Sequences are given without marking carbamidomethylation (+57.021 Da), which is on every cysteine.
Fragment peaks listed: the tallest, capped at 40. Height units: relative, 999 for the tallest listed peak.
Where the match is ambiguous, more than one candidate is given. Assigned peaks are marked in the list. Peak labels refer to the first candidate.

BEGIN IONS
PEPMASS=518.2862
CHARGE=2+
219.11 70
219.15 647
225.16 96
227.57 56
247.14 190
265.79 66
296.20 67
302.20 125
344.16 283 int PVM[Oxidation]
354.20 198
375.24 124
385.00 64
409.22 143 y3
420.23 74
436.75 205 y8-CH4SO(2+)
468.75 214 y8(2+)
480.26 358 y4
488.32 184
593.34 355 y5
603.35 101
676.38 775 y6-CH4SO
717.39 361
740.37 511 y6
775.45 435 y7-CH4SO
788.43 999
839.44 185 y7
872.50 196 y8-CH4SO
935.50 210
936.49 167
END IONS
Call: VPVM[Oxidation]LAAYR
P(correct): 99%
Modifications: oxidation on M4
Chemical formula: C47H78N12O12S
Precursor error: -0.4 ppm
Backbone bonds with an ion: 6 of 8
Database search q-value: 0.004
Protein: 4-hydroxy-3-methylbut-2-en-1-yl diphosphate synthase (ferredoxin) (ispG, B1XHZ7)

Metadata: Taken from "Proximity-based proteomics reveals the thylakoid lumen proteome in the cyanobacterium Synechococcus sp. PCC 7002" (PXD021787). The study's record names Synechococcus sp. and Picosynechococcus sp. PCC 7002. Digest: trypsin. The peptides were measured on Q Exactive HF-X. Where isotope peaks gave a fragment's charge, it was converted to its singly charged m/z.